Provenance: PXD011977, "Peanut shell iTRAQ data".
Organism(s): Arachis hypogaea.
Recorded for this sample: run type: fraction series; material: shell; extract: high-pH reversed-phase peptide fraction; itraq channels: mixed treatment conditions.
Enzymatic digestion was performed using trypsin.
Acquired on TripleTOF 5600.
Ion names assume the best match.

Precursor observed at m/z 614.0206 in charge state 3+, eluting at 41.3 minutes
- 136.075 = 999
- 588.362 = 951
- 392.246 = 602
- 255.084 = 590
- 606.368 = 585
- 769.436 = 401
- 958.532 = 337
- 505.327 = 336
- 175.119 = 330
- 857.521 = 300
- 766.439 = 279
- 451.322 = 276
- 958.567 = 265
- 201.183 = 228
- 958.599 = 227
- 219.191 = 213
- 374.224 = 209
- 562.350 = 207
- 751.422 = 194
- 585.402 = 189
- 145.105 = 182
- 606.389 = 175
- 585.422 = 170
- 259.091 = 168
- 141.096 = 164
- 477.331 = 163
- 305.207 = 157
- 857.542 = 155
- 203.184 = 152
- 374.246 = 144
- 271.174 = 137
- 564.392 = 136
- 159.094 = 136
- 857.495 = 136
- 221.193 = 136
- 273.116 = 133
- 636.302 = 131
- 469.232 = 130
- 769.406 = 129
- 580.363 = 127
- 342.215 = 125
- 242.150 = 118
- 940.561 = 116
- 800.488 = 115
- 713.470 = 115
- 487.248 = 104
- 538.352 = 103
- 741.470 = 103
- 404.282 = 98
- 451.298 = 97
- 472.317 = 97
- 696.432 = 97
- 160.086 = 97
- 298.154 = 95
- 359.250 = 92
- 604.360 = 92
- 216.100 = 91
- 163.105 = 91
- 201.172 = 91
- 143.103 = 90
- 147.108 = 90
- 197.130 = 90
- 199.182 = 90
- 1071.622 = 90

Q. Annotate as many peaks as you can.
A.
immonium Y 136.075
y1 175.119
int QL 242.150
y2-NH3 271.174
y3-NH3 342.215
b1 392.246
y4 472.317
a2 477.331
b2 505.327
y5 585.402
b3-H2O 588.362
b3 606.368
y6-NH3 696.432
y6 713.470
b4-H2O 751.422
b4 769.436
y7 800.488
y8 857.521
y9-H2O 940.561
y9 958.567

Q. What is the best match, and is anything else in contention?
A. (itraq8)-SITYITGSQLLALR, 0.99

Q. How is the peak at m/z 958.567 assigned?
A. The peak at m/z 958.567 is y9: the last 9 residues (TGSQLLALR), charge 1+.

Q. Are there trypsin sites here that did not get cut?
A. No.